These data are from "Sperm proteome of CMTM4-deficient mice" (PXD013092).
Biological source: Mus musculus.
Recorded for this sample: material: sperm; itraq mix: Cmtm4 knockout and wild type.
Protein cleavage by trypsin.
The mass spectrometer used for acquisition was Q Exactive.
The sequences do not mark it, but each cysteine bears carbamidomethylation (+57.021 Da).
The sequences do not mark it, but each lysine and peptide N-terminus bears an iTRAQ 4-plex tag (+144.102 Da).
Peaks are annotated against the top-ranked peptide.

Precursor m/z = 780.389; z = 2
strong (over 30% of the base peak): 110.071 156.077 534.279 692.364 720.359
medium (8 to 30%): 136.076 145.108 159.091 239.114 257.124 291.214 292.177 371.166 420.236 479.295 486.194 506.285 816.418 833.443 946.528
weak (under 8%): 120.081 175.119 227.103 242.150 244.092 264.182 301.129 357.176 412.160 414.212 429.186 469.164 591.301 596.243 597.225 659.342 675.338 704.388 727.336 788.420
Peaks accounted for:
| m/z | ion |
|---|---|
| 156.077 | y1 |
| 257.124 | y2 |
| 371.166 | y3 |
| 486.194 | y4 |
| 727.336 | y6 |
| 292.177 | b1 |
| 420.236 | b2 |
| 534.279 | b3 |
| 720.359 | b4 |
| 833.443 | b5 |
| 946.528 | b6 |
| 239.114 | y2-H2O |
| 469.164 | y4-NH3 |
| 596.243 | y5-H2O |
| 597.225 | y5-NH3 |
| 816.418 | b5-NH3 |
| 264.182 | a1 |
| 506.285 | a3 |
| 692.364 | a4 |
| 242.150 | int LQ |
| 244.092 | int QD |
| 301.129 | int NW |
| 357.176 | int LQD |
| 414.212 | int NWL |
| 429.186 | int QNW |
| 110.071 | imm(H) |
| 120.081 | imm(F) |
| 159.091 | imm(W) |
| 145.108 | tag ion |
Likeliest peptide: FQNWLLQDNTH
Probability correct: 0.99
Modified residues: only the fixed ones | Matched intensity: 87% | Source protein: Fibrous sheath-interacting protein 2 (Fsip2, A2ARZ3) | Location: 184-194 | Protein's organism: Mus musculus | Neutral mass: 1558.763 Da | Residues whose order the peaks leave open: none